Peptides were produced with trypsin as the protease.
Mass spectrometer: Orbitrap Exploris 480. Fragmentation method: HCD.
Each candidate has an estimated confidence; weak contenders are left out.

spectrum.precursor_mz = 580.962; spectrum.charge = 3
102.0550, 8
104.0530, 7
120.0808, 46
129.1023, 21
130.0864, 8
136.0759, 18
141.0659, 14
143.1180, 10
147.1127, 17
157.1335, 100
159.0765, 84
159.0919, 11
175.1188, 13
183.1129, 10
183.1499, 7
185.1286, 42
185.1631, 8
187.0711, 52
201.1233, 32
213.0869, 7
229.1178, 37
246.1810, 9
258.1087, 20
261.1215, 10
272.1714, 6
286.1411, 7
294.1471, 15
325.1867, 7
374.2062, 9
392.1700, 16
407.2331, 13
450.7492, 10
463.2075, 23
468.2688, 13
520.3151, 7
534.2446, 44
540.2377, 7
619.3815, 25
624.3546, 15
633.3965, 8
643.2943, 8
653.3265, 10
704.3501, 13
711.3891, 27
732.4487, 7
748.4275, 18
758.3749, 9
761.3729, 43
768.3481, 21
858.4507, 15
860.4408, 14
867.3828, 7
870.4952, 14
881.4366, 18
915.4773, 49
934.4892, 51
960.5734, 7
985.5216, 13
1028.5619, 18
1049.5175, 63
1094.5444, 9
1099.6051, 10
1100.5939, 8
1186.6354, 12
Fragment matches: y5 534.2446 | y8 761.3729 | b2 229.1178 | a2 201.1233 | y4 463.2075 | b8 768.3481 | b9 881.4366 | y3 392.1700 | y9 860.4408 | y1 175.1188 | y7 704.3501 | b12 1094.5444 | internal-PDQGAA 540.2377
Best hit: LDPDQGAAIVGGIAAGC[Carbamidomethyl]R
Certainty: 99%
Elemental formula: C72H121N23O25S; Theoretical neutral mass: 1739.8625 Da; Intensity explained: 23%; Bond coverage: 10 of 17
Likely co-fragmented peptide: IDGEDLLIM[Oxidation]K [z=2] - y1 147.1127 | b3 286.1411 | y2 294.1471 | y3 407.2331 | y4 520.3151 | y5 633.3965 | b6 643.2943 | y6 748.4275 | y8 934.4892 | y9 1049.5175